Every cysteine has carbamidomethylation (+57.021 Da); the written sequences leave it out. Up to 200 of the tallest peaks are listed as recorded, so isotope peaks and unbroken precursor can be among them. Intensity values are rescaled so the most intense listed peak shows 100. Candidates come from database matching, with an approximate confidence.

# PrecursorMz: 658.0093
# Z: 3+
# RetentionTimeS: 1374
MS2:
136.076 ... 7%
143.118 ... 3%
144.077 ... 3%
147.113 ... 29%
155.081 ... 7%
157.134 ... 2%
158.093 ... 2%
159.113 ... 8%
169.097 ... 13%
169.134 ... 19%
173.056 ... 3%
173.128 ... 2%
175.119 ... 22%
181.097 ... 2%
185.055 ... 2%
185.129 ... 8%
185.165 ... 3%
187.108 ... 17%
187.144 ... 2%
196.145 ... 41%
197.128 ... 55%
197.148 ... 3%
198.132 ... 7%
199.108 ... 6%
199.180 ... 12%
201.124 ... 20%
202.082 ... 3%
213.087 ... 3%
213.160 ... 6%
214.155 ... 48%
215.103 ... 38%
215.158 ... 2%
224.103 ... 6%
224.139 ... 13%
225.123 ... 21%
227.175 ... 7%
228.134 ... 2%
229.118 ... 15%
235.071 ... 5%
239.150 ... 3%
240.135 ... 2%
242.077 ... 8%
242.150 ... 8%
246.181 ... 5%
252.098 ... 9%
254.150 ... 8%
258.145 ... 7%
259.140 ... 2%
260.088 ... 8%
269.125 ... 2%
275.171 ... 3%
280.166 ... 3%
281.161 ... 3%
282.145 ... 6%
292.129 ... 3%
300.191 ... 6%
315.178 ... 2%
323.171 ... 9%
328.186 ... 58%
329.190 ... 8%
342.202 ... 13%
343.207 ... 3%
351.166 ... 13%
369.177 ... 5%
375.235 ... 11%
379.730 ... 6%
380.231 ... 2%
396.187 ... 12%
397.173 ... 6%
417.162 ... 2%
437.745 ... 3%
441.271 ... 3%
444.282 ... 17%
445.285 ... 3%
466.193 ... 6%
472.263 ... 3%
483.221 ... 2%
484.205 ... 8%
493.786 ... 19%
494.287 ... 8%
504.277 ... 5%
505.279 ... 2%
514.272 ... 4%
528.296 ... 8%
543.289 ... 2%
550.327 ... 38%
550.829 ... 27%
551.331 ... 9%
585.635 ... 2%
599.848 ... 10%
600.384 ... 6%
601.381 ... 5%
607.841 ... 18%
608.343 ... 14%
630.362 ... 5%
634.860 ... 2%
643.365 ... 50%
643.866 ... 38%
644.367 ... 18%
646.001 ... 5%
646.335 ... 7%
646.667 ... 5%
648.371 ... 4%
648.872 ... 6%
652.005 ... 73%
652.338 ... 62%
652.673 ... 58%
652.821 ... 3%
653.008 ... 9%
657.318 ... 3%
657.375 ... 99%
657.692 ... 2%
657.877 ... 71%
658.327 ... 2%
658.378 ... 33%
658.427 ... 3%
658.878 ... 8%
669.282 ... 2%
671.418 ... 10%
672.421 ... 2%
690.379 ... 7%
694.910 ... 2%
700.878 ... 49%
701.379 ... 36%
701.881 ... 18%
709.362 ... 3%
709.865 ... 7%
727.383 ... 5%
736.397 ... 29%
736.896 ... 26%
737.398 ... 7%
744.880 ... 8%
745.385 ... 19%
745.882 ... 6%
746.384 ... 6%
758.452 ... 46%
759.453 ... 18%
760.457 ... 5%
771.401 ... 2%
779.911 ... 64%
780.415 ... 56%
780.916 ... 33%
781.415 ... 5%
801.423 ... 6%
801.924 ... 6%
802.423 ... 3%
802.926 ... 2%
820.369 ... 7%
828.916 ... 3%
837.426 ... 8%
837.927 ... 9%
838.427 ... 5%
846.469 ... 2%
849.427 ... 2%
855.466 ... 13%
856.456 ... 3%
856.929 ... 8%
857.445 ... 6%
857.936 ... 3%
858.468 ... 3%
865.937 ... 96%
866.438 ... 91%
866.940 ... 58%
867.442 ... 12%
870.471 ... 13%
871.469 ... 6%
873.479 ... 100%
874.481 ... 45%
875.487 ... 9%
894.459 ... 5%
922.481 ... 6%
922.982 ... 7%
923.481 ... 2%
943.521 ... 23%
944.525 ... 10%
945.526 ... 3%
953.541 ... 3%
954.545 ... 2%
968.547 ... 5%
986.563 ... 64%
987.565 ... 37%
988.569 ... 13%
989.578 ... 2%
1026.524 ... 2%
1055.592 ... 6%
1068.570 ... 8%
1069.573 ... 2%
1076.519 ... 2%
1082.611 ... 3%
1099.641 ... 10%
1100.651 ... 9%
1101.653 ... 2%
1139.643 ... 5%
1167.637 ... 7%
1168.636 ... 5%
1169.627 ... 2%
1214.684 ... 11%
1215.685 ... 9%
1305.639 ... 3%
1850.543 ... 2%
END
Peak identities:
ion	m/z
y1 +R	175.12
y3 +VT	375.24
y4 +E	504.28
y6 +SV	690.38
y8 +GV	846.47
y9 +P	943.52
y9 2+	472.26
y11 2+ +VR	599.85
y12 2+ +S	643.37
y13 2+ +D	700.88
y14 2+ +A	736.40
y15 2+ +S	779.91
y16 2+ +D	837.43
y17 2+ +G	865.94
y18 2+ +I	922.48
b2 +QI	242.15
y1-NH3	158.09
y2-NH3	259.14
y15-NH3 2+	771.40
y16-NH3 2+	828.92
y17-H2O 2+	856.93
b2-H2O	224.14
b2-NH3	225.12
b3-H2O	281.16
b3-NH3	282.15
b4-H2O	396.19
b4-NH3	397.17
b5-H2O	483.22
b5-NH3	484.21
b7-H2O	669.28
a2	214.16
precursor-H2O 3+	652.01
internal GDS-H2O	242.08
internal PGV	254.15
internal GDS	260.09
internal VEV	328.19
internal SVR	343.21
a2 isotope	215.16
internal VEV isotope	329.19
y4 isotope	505.28
y12 2+ isotope	643.87
y12 2+ 2nd isotope	644.37
precursor-H2O 3+ isotope	652.34
precursor-H2O 3+ 2nd isotope	652.67
precursor-H2O 3+ 3rd isotope	653.01
y13 2+ isotope	701.38
y13 2+ 2nd isotope	701.88
y14 2+ isotope	736.90
y14 2+ 2nd isotope	737.40
y15 2+ isotope	780.42
y15 2+ 2nd isotope	780.92
y15 2+ 3rd isotope	781.42
y16 2+ isotope	837.93
y16 2+ 2nd isotope	838.43
y17 2+ isotope	866.44
y17 2+ 2nd isotope	866.94
y17 2+ 3rd isotope	867.44
y18 2+ isotope	922.98
y18 2+ 2nd isotope	923.48
y9 isotope	944.53
y9 2nd isotope	945.53
ID: QIGDSADSVRPGVSVEVTR
Chance of being right: 99%
Not ruled out: none found
Mods: none; Molecular formula: C81H138N26O31; Calculated monoisotopic mass: 1971.0021 Da; Error: +2.0 ppm; Share of listed intensity explained: 46%; Cleavages seen: 14 of 18; Source protein: Aldehyde dehydrogenase (VSAL_I0877, B6EHY3); Species: Aliivibrio salmonicida; Neutral mass: 1971.006 Da

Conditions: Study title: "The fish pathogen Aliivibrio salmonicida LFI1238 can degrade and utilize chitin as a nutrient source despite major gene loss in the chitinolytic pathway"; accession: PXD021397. The sample material stems from Aliivibrio salmonicida LFI1238. The sample: strain: LFI1238; medium: minimal medium with 1% beta-chitin as sole carbon source; time: mid-exponential phase. Peptides were produced with trypsin as the protease. The instrument in this experiment was Q Exactive; ions were fragmented by HCD.